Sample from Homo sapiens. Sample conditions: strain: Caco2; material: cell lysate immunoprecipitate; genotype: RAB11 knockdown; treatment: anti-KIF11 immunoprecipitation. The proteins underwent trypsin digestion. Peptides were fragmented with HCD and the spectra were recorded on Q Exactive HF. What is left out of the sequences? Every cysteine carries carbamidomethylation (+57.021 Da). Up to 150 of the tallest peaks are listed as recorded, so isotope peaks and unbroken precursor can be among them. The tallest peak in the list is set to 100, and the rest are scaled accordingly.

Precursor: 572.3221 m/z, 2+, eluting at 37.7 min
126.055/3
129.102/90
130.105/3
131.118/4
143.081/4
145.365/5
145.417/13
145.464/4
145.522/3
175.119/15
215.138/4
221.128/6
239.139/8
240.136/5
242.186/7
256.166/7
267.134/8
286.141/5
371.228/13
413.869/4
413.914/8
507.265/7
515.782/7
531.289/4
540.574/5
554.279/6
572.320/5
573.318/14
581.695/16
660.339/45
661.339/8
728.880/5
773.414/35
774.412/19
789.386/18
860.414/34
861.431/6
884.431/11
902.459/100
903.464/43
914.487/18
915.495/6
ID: LKELEEQVR - 0.99
Modifications: none
Calculated monoisotopic mass: 1142.6295 Da
Precursor mass error: +0.1 ppm
Backbone bonds with an ion: 6 of 8
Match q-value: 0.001
From protein: KN motif and ankyrin repeat domain-containing protein 1 (KANK1, Q14678)
Protein positions: 274-282
Measured neutral mass: 1142.630 Da
Assigned peaks: y1 (175.12) | y4 (531.29) | y5 (660.34) | y6 (773.41) | y7 (902.46) | y8++ (515.78) | b2 (242.19) | b3 (371.23) | y8-NH3++ (507.27) | prec++ (572.32) | y5 M+1 (661.34) | y6 M+1 (774.41) | y7 M+1 (903.46)